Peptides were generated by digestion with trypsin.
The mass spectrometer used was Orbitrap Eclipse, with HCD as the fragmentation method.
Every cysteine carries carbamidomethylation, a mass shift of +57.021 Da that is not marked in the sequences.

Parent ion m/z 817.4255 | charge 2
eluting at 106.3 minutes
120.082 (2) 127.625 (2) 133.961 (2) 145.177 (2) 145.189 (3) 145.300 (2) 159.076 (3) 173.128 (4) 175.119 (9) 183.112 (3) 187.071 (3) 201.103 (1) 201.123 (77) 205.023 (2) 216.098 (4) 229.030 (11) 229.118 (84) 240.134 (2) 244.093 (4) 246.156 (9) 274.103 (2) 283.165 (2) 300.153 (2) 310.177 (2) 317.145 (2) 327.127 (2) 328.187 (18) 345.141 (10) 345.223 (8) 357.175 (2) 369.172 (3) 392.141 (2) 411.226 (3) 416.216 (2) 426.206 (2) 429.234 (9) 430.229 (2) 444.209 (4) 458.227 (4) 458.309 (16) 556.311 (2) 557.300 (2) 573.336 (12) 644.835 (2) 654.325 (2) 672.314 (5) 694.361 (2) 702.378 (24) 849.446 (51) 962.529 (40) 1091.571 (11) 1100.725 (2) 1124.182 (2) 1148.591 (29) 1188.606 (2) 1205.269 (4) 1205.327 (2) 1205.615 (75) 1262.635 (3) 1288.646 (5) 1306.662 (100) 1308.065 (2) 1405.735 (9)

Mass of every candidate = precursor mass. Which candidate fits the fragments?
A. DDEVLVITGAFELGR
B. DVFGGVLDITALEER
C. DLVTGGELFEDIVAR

Choice C, DLVTGGELFEDIVAR. Matched b and y ions: 2 for A, 1 for B and 17 for C.

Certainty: secure, 99%
Assigned peaks: 175.119 [y(1)]; 246.156 [y(2)]; 345.223 [y(3)]; 458.309 [y(4)]; 573.336 [y(5)]; 702.378 [y(6)]; 849.446 [y(7)]; 962.529 [y(8)]; 1091.571 [y(9)]; 1148.591 [y(10)]; 1205.615 [y(11)]; 1306.662 [y(12)]; 1405.735 [y(13)]; 229.118 [b(2)]; 328.187 [b(3)]; 429.234 [b(4)]; 672.314 [b(7)]; 556.311 [y(5)-NH3]; 1288.646 [y(12)-H2O]; 644.835 [y(12)-H2O^2]; 694.361 [y(13)-H2O^2]; 310.177 [b(3)-H2O]; 411.226 [b(4)-H2O]; 201.123 [a(2)]; 159.076 [internal TG]; 187.071 [internal GE]; 216.098 [internal TGG]; 244.093 [internal GGE]; 300.153 [internal GEL]; 345.141 [internal TGGE]; 357.175 [internal GGEL]; 392.141 [internal FED]; 120.082 [imm. F]